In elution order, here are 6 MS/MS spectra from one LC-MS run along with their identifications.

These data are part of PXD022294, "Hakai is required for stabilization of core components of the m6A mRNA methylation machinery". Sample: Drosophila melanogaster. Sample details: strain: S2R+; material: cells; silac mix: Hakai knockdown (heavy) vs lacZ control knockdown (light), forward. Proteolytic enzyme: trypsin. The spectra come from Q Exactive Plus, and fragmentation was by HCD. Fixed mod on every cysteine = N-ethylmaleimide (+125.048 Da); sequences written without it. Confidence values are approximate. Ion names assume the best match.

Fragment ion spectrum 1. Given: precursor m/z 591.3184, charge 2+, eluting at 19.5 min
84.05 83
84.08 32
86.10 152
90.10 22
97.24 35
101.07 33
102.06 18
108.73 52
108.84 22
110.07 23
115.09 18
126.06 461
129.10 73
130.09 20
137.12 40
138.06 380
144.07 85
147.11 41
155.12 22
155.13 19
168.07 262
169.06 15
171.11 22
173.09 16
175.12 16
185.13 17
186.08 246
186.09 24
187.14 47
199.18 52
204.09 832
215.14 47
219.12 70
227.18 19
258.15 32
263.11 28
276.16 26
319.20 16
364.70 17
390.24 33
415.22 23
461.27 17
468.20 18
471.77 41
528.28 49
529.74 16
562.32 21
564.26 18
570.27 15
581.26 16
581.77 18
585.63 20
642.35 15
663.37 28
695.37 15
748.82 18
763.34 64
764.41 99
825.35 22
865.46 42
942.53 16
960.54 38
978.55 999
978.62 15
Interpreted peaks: 84.08 [K-NH3 immonium] | 86.10 [L/I immonium] | 129.10 [y1-H2O] | 130.09 [y1-NH3] | 138.06 [oxonium HexNAc fragment] | 144.07 [oxonium HexNAc fragment] | 147.11 [y1] | 168.07 [oxonium HexNAc-2H2O] | 173.09 [int TA] | 186.08 [oxonium HexNAc-H2O] | 187.14 [a2] | 204.09 [oxonium HexNAc] | 215.14 [b2] | 319.20 [y3] | 390.24 [y4] | 461.27 [y5] | 562.32 [y6] | 642.35 [b7-H2O] | 663.37 [y7] | 764.41 [y8] | 865.46 [y9] | 978.55 [Y0]
Proposed peptide: ITTTTAAATK + O-linked sugar of composition HexNAc1 (+203.079 Da) (site open) (90%)

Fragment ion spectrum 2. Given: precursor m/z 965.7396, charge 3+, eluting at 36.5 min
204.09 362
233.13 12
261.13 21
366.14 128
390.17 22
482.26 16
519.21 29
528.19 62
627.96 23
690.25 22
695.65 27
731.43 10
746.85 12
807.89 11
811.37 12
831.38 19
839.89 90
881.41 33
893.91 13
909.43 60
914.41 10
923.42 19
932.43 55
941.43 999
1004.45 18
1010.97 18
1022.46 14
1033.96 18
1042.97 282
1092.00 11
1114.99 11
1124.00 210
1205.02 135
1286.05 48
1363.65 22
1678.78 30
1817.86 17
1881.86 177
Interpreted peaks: 204.09 [oxonium HexNAc] | 233.13 [a2] | 261.13 [b2] | 366.14 [oxonium HexHexNAc] | 390.17 [b3] | 482.26 [y4] | 519.21 [b4] | 528.19 [oxonium Hex2HexNAc] | 627.96 [Y1³⁺] | 695.65 [Y2³⁺] | 839.89 [Y0²⁺] | 941.43 [Y1²⁺] | 1042.97 [Y2²⁺] | 1124.00 [Y3²⁺] | 1205.02 [Y4²⁺] | 1286.05 [Y5²⁺] | 1678.78 [Y0] | 1881.86 [Y1]
Proposed peptide: M(ox)LEEPTN(HexNAc2Hex5)HTQSFTK (90%)

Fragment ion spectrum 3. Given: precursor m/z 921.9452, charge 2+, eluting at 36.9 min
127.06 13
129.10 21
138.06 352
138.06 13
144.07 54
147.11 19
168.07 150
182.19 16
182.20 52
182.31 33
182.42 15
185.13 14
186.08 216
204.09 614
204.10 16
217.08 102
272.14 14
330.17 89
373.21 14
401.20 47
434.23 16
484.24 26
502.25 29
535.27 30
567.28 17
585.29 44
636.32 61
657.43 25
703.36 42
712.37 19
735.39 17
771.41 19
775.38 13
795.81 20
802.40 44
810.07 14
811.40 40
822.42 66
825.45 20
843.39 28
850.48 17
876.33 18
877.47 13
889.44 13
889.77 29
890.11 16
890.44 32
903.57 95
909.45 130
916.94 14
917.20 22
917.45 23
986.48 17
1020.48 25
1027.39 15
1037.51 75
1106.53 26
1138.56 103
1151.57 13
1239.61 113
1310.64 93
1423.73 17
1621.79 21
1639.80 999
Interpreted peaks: 129.10 [y1-H2O] | 138.06 [oxonium HexNAc fragment] | 144.07 [oxonium HexNAc fragment] | 147.11 [y1] | 168.07 [oxonium HexNAc-2H2O] | 185.13 [int IA] | 186.08 [oxonium HexNAc-H2O] | 204.09 [oxonium HexNAc] | 217.08 [b2] | 330.17 [b3] | 373.21 [a4] | 401.20 [b4] | 434.23 [y4] | 484.24 [b5-H2O] | 502.25 [b5] | 535.27 [y5] | 585.29 [b6-H2O] | 636.32 [y6] | 703.36 [y14-H2O²⁺] | 712.37 [y14²⁺] | 735.39 [y7] | 822.42 [y8] | 909.45 [y9] | 986.48 [b10-H2O] | 1020.48 [y10-NH3] | 1037.51 [y10] | 1138.56 [y11] | 1239.61 [y12] | 1310.64 [y13] | 1423.73 [y14] | 1639.80 [Y0]
Proposed peptide: SEIATTQSSVTTSEAK with O-linked sugar of composition HexNAc1 (+203.079 Da) (unlocalised) (90%)

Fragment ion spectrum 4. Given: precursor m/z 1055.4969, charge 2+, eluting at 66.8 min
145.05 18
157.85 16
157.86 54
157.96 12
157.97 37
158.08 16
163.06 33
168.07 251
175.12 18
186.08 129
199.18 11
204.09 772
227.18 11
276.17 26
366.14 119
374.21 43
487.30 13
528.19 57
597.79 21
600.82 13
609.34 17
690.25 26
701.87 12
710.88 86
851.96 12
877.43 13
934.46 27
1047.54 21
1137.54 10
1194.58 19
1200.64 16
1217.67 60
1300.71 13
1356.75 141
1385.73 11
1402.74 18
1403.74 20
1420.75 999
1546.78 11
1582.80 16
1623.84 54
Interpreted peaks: 168.07 [oxonium HexNAc-2H2O] | 175.12 [y1] | 186.08 [oxonium HexNAc-H2O] | 199.18 [a2] | 204.09 [oxonium HexNAc] | 227.18 [b2] | 276.17 [y2] | 366.14 [oxonium HexHexNAc] | 374.21 [b3] | 487.30 [b4] | 528.19 [oxonium Hex2HexNAc] | 609.34 [Y0²⁺] | 710.88 [Y1²⁺] | 1217.67 [Y0] | 1420.75 [Y1] | 1623.84 [Y2]
Proposed peptide: ILM(ox)LGGNN(HexNAc2Hex3)ITR (90%)

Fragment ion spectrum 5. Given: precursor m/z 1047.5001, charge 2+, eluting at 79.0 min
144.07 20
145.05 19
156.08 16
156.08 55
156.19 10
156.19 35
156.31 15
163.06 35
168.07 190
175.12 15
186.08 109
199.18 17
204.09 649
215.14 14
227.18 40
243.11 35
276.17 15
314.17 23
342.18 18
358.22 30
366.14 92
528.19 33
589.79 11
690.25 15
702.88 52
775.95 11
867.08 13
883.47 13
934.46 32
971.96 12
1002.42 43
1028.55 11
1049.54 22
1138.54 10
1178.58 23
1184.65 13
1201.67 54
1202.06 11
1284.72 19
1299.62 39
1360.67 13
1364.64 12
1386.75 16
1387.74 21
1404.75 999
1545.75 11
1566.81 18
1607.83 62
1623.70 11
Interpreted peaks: 144.07 [oxonium HexNAc fragment] | 168.07 [oxonium HexNAc-2H2O] | 175.12 [y1] | 186.08 [oxonium HexNAc-H2O] | 199.18 [a2] | 204.09 [oxonium HexNAc] | 215.14 [int IT] | 227.18 [b2] | 276.17 [y2] | 342.18 [int NNI] | 358.22 [b3] | 366.14 [oxonium HexHexNAc] | 528.19 [oxonium Hex2HexNAc] | 702.88 [Y1²⁺] | 1201.67 [Y0] | 1404.75 [Y1] | 1607.83 [Y2]
Proposed peptide: ILMLGGNN(HexNAc2Hex3)ITR (90%)

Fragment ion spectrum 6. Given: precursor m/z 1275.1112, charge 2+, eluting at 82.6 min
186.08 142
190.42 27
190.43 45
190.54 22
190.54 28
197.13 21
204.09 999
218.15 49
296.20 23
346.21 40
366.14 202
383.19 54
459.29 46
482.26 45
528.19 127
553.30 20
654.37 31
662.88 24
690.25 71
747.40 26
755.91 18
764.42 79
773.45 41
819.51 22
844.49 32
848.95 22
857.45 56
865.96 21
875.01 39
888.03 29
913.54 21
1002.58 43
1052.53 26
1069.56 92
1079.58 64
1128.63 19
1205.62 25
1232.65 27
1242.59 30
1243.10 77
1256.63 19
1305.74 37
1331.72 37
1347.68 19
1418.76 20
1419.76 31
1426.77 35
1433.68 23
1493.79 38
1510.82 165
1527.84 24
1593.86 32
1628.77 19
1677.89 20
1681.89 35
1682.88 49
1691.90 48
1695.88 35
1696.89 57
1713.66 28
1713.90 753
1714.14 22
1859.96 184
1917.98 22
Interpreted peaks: 186.08 [oxonium HexNAc-H2O] | 197.13 [int PV] | 204.09 [oxonium HexNAc] | 218.15 [y2] | 296.20 [int PVV] | 346.21 [y3] | 366.14 [oxonium HexHexNAc] | 383.19 [b4] | 459.29 [y4] | 482.26 [b5] | 528.19 [oxonium Hex2HexNAc] | 553.30 [b6] | 654.37 [y13-NH3²⁺] | 662.88 [y13²⁺] | 755.91 [Y0²⁺] | 773.45 [y7] | 844.49 [y8] | 857.45 [Y1²⁺] | 1052.53 [b11] | 1510.82 [Y0] | 1713.90 [Y1] | 1859.96 [Y1+Fuc]
Proposed peptide: DAPVVAN(HexNAc2Hex3Fuc1)ATNVLQAK (90%)